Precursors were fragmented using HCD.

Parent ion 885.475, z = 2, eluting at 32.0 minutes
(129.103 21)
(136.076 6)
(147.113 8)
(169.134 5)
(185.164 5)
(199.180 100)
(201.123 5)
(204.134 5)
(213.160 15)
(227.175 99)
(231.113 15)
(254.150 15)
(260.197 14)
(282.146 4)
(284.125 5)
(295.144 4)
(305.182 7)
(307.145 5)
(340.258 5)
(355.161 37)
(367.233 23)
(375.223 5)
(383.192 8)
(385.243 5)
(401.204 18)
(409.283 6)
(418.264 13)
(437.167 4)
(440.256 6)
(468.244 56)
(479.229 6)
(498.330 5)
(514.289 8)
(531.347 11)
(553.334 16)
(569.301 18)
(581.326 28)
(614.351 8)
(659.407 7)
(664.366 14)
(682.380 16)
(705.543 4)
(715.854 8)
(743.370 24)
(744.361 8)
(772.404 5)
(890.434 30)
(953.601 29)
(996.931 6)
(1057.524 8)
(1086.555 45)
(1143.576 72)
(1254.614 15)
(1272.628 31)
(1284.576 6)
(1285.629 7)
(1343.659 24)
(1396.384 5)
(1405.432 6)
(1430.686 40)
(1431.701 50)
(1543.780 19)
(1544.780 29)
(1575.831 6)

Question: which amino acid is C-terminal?
K, lysine.

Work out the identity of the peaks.
147.113 -> y1 +K, 260.197 -> y2 +L, 375.223 -> y3 +D, 569.301 -> y5 +GH, 743.370 -> y7 +SS, 890.434 -> y8 +F, 1086.555 -> y10 +PV, 1143.576 -> y11 +G, 1272.628 -> y12 +E, 1343.659 -> y13 +A, 1430.686 -> y14 +S, 715.854 -> y14^2, 1543.780 -> y15 +I, 772.404 -> y15^2, 227.175 -> b2 +II, 340.258 -> b3 +I, 498.330 -> b5 +SA, 129.103 -> y1-H2O, 1254.614 -> y12-H2O, 409.283 -> b4-H2O, 199.180 -> a2, 201.123 -> int IS, 254.150 -> int GPV, 284.125 -> int EGP, 355.161 -> int AEGP, 383.192 -> int EGPV, 385.243 -> int IISA, 401.204 -> int ISAE, 1431.701 -> y14+i, 1544.780 -> y15+i

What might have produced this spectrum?
IIISAEGPVFSSGHDLK (almost certain, 99%)

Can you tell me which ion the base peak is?
The peak at m/z 199.180 comes from a2, that is, the first 2 residues (II), charge 1+, minus CO.

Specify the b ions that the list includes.
b2, b3 and b5.

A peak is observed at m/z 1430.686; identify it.
The ion observed at m/z 1430.686 is y14. It represents the last 14 residues (SAEGPVFSSGHDLK), charge 1+.

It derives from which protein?
Enoyl-CoA hydratase domain-containing protein 3, mitochondrial (ECHDC3, Q96DC8), residues 94 to 110.